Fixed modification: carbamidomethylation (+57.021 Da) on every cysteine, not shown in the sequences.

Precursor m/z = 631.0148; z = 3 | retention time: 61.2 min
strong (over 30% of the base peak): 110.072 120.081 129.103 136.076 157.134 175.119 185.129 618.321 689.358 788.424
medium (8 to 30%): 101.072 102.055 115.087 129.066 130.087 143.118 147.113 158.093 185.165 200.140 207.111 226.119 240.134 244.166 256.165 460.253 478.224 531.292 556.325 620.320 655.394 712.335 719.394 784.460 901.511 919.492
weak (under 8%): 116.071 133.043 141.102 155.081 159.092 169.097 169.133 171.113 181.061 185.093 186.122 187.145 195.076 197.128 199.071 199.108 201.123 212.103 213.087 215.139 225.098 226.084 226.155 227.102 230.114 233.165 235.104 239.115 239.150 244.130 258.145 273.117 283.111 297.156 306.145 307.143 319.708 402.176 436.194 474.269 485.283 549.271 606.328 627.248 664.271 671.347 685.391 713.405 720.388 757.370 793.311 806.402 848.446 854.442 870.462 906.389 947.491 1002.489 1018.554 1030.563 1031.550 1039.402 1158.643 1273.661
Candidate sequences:
1. ALAYAKDKELVASAGLDR | secure
PTMs: none; Monoisotopic mass: 1890.0211 Da; Source protein: WD repeat-containing protein 48 (WDR48, Q8TAF3); Neutral mass: 1890.023 Da
Fragment matches: 175.119 is y(1) | 460.253 is y(4) | 531.292 is y(5) | 618.321 is y(6) | 689.358 is y(7) | 788.424 is y(8) | 901.511 is y(9) | 1030.563 is y(10) | 1158.643 is y(11) | 1273.661 is y(12) | 185.129 is b(2) | 256.165 is b(3) | 158.093 is y(1)-NH3 | 273.117 is y(2)-NH3 | 671.347 is y(7)-H2O | 157.134 is a(2) | 212.103 is ASA-H2O internal | 230.114 is ASA internal | 240.134 is VAS-H2O internal | 258.145 is VAS internal | 306.145 is AYA internal | 102.055 is immonium E | 136.076 is immonium Y

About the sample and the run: The sample under study is from Homo sapiens. Digestion enzyme: trypsin. Method used for fragmentation: HCD.